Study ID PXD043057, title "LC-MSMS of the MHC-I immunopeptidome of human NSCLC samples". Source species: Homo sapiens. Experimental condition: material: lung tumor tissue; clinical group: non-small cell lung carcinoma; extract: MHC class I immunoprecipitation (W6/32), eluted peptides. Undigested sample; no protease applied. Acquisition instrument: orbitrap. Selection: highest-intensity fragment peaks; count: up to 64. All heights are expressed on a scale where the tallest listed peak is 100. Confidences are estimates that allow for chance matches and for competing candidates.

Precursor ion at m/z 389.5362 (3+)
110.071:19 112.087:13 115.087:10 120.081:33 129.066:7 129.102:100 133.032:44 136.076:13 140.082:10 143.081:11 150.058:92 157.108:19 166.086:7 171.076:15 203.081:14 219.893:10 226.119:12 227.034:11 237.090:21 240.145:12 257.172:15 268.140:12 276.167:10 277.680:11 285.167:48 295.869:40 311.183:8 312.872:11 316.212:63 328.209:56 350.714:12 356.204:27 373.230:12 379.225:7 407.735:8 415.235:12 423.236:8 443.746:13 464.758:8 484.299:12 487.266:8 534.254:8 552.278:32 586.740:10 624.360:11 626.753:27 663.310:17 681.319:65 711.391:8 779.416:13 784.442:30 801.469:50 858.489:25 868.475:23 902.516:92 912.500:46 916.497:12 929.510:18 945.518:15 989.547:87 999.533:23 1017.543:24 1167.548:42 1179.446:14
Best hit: RQIRSSTTSM, probability 99%
Mods: none; Molecular formula: C45H83N17O17S; Mass error: -0.5 ppm; Bonds covered: 5 of 9; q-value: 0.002; Taxon: Homo sapiens
Peaks accounted for: imm. R-NH3 112.087; y1 150.058; y2 237.090; a2 257.172; b2-NH3 268.140; b4++ 277.680; b2 285.167; b7++ 415.235; b5-NH3 624.360; b6-NH3 711.391; b8-H2O 912.500; a9 989.547; b9-H2O 999.533; b9 1017.543
Likely also present: RQAKEERTF, 3+, precursor 388.88. Ions: y1 166.086; b3 356.204; y3 423.236; b4 484.299; y4 552.278; y5 681.319